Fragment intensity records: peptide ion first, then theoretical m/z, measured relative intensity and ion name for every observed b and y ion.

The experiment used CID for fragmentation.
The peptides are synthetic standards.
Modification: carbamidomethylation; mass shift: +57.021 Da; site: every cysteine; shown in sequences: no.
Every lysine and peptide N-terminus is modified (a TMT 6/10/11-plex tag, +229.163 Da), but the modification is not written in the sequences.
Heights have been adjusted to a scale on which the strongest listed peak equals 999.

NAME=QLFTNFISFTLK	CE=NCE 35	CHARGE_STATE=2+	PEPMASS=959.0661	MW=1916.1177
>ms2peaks
358.229 Th / 410 b1
376.276 Th / 360 y1
469.300 Th / 20 y6²⁺
471.313 Th / 390 b2
489.360 Th / 240 y2
542.834 Th / 20 y7²⁺
590.407 Th / 410 y3
618.381 Th / 360 b3
650.379 Th / 20 y9²⁺
719.429 Th / 370 b4
723.913 Th / 10 y10²⁺
737.476 Th / 340 y4
780.455 Th / 50 y11²⁺
824.508 Th / 999 y5
833.472 Th / 290 b5
937.592 Th / 759 y6
980.540 Th / 340 b6
1084.660 Th / 250 y7
1093.624 Th / 420 b7
1180.656 Th / 200 b8
1198.703 Th / 250 y8
1299.751 Th / 340 y9
1327.725 Th / 50 b9
1428.772 Th / 170 b10
1446.819 Th / 360 y10
1541.857 Th / 70 b11
1559.903 Th / 350 y11
//

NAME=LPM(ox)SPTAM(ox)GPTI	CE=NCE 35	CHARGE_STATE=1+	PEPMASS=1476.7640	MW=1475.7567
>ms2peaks
534.259 Th / 11 y5
587.342 Th / 32 b3
605.296 Th / 11 y6
674.374 Th / 64 b4
803.397 Th / 149 y8
872.475 Th / 53 b6
890.429 Th / 85 y9
943.512 Th / 202 b7
1090.547 Th / 202 b8
1134.517 Th / 999 y11
1147.569 Th / 117 b9
1345.669 Th / 96 b11
//

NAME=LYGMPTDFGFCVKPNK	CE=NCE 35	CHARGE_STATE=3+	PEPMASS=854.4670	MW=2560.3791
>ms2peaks
343.254 Th / 130 b1
376.276 Th / 160 y1
472.818 Th / 120 y4²⁺
490.319 Th / 50 y2
506.318 Th / 100 b2
522.352 Th / 70 y5²⁺
563.339 Th / 200 b3
587.371 Th / 619 y3
602.368 Th / 120 y6²⁺
675.902 Th / 100 y7²⁺
694.380 Th / 370 b4
704.413 Th / 100 y8²⁺
777.947 Th / 999 y9²⁺
791.432 Th / 80 b5
835.460 Th / 240 y10²⁺
885.984 Th / 40 y11²⁺
892.480 Th / 30 b6
934.511 Th / 599 y12²⁺
944.629 Th / 190 y4
988.015 Th / 699 b13²⁺
1000.031 Th / 110 y13²⁺
1007.507 Th / 460 b7
1028.542 Th / 260 y14²⁺
1036.541 Th / 20 b14²⁺
1043.698 Th / 60 y5
1093.563 Th / 100 b15²⁺
1110.073 Th / 380 y15²⁺
1154.575 Th / 30 b8
1203.728 Th / 759 y6
1211.597 Th / 60 b9
1350.797 Th / 20 y7
1358.665 Th / 50 b10
1407.818 Th / 30 y8
1518.696 Th / 20 b11
1554.887 Th / 40 y9
1617.764 Th / 20 b12
//

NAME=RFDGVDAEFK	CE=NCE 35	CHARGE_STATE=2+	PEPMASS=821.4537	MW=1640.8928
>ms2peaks
376.276 Th / 80 y1
386.271 Th / 60 b1
460.245 Th / 10 b6²⁺
523.344 Th / 240 y2
533.340 Th / 20 b2
560.285 Th / 10 b8²⁺
633.819 Th / 20 b9²⁺
648.367 Th / 889 b3
652.387 Th / 40 y3
705.388 Th / 20 b4
723.424 Th / 999 y4
804.457 Th / 120 b5
838.451 Th / 60 y5
919.484 Th / 919 b6
990.521 Th / 20 b7
994.541 Th / 789 y7
1109.568 Th / 40 y8
1119.563 Th / 150 b8
1256.636 Th / 90 y9
1266.632 Th / 60 b9
//

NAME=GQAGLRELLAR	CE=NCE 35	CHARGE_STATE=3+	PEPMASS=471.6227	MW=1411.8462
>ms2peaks
175.119 Th / 187 y1
246.156 Th / 52 y2
287.192 Th / 10 b1
359.240 Th / 104 y3
379.238 Th / 10 y6²⁺
406.751 Th / 208 b6²⁺
415.250 Th / 166 b2
435.780 Th / 31 y7²⁺
464.290 Th / 21 y8²⁺
486.287 Th / 73 b3
499.809 Th / 52 y9²⁺
527.814 Th / 364 b8²⁺
543.309 Th / 281 b4
563.838 Th / 21 y10²⁺
584.356 Th / 812 b9²⁺
601.367 Th / 260 y5
619.875 Th / 999 b10²⁺
656.393 Th / 94 b5
//

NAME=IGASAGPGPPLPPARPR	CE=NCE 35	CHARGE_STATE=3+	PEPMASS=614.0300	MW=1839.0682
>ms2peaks
175.119 Th / 20 y1
272.172 Th / 100 y2
298.685 Th / 120 y5²⁺
343.254 Th / 150 b1
347.211 Th / 569 y6²⁺
400.276 Th / 70 b2
403.753 Th / 10 y7²⁺
428.273 Th / 20 y3
452.280 Th / 30 y8²⁺
471.313 Th / 330 b3
499.310 Th / 50 y4
500.806 Th / 330 y9²⁺
529.317 Th / 50 y10²⁺
558.345 Th / 120 b4
577.843 Th / 370 y11²⁺
596.363 Th / 270 y5
606.354 Th / 110 y12²⁺
629.382 Th / 180 b5
641.873 Th / 50 y13²⁺
685.389 Th / 110 y14²⁺
686.403 Th / 649 b6
693.415 Th / 999 y6
720.907 Th / 40 y15²⁺
749.418 Th / 679 y16²⁺
783.456 Th / 30 b7
784.959 Th / 400 b15²⁺
806.500 Th / 230 y7
833.486 Th / 240 b16²⁺
840.478 Th / 999 b8
903.552 Th / 300 y8
937.530 Th / 10 b9
1000.605 Th / 90 y9
1057.626 Th / 40 y10
1147.667 Th / 200 b11
//

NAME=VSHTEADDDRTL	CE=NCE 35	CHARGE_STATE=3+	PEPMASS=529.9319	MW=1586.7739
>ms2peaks
233.150 Th / 20 y2
277.168 Th / 270 b3²⁺
310.156 Th / 10 y5²⁺
327.692 Th / 589 b4²⁺
329.239 Th / 120 b1
367.669 Th / 20 y6²⁺
389.251 Th / 210 y3
392.214 Th / 669 b5²⁺
416.271 Th / 190 b2
427.732 Th / 430 b6²⁺
467.709 Th / 60 y8²⁺
485.246 Th / 400 b7²⁺
504.278 Th / 749 y4
518.233 Th / 829 y9²⁺
542.759 Th / 529 b8²⁺
553.330 Th / 599 b3
586.763 Th / 20 y10²⁺
600.273 Th / 220 b9²⁺
619.305 Th / 340 y5
630.279 Th / 20 y11²⁺
654.377 Th / 80 b4
678.323 Th / 30 b10²⁺
728.847 Th / 50 b11²⁺
734.332 Th / 480 y6
805.369 Th / 999 y7
934.411 Th / 300 y8
1035.459 Th / 70 y9
//

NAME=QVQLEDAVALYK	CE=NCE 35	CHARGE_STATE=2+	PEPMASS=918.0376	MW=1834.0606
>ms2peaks
358.229 Th / 300 b1
376.276 Th / 320 y1
457.297 Th / 330 b2
539.339 Th / 529 y2
585.356 Th / 440 b3
625.863 Th / 10 y9²⁺
652.423 Th / 330 y3
698.440 Th / 260 b4
723.460 Th / 659 y4
822.529 Th / 230 y5
827.482 Th / 390 b5
893.566 Th / 919 y6
942.509 Th / 999 b6
1008.593 Th / 280 y7
1013.547 Th / 360 b7
1112.615 Th / 480 b8
1137.635 Th / 340 y8
1183.652 Th / 380 b9
1250.719 Th / 300 y9
1296.736 Th / 300 b10
1378.778 Th / 290 y10
1459.799 Th / 190 b11
1477.846 Th / 360 y11
//

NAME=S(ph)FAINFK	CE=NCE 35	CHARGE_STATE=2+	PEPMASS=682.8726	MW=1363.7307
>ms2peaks
376.276 Th / 410 y1
397.169 Th / 370 b1
523.344 Th / 440 y2
544.237 Th / 30 b2
615.274 Th / 380 b3
637.387 Th / 999 y3
728.358 Th / 519 b4
750.471 Th / 589 y4
821.508 Th / 500 y5
842.401 Th / 250 b5
968.577 Th / 989 y6
989.469 Th / 180 b6
//

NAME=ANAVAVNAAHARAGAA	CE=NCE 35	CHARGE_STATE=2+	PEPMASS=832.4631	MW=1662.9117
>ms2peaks
301.207 Th / 110 b1
398.215 Th / 20 y9²⁺
415.250 Th / 130 b2
445.252 Th / 20 y5
455.236 Th / 20 y10²⁺
486.287 Th / 250 b3
516.289 Th / 130 y6
540.289 Th / 30 y12²⁺
574.822 Th / 120 b10²⁺
585.356 Th / 280 b4
589.823 Th / 30 y13²⁺
610.341 Th / 60 b11²⁺
653.348 Th / 260 y7
656.393 Th / 250 b5
682.363 Th / 80 y15²⁺
688.391 Th / 110 b12²⁺
723.910 Th / 180 b13²⁺
724.385 Th / 190 y8
752.421 Th / 729 b14²⁺
755.461 Th / 310 b6
787.939 Th / 999 b15²⁺
795.422 Th / 300 y9
869.504 Th / 120 b7
909.465 Th / 260 y10
940.541 Th / 150 b8
1008.533 Th / 240 y11
1011.578 Th / 140 b9
1079.570 Th / 529 y12
1148.637 Th / 40 b10
1178.639 Th / 160 y13
1219.674 Th / 20 b11
1249.676 Th / 100 y14
1363.719 Th / 190 y15
1446.813 Th / 20 b13
//